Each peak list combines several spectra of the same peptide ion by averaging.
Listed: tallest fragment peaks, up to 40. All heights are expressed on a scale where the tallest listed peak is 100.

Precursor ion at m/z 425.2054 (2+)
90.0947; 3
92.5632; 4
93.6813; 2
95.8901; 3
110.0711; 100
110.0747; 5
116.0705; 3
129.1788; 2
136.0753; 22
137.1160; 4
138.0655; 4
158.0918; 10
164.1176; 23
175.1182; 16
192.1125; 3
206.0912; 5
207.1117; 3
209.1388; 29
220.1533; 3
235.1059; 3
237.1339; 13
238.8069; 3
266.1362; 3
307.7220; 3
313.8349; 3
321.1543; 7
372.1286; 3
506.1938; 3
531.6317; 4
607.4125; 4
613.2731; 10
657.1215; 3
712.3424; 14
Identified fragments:
175.1182  y1 +R
613.2731  y5
712.3424  y6 +V
237.1339  b2 +HV
158.0918  y1-NH3
321.1543  y2-NH3
209.1388  a2
207.1117  int(AY-CO)
235.1059  int(AY)
110.0711  H immonium
136.0753  Y immonium
Peptide: HVTCAYR - almost certain, 98%
Mods: none
Monoisotopic mass: 848.3963 Da
Share of listed intensity explained: 71%
Bonds covered: 3 of 6
Organism: Escherichia coli

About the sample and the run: Organism of origin: Escherichia coli. The data were collected using HCD fragmentation.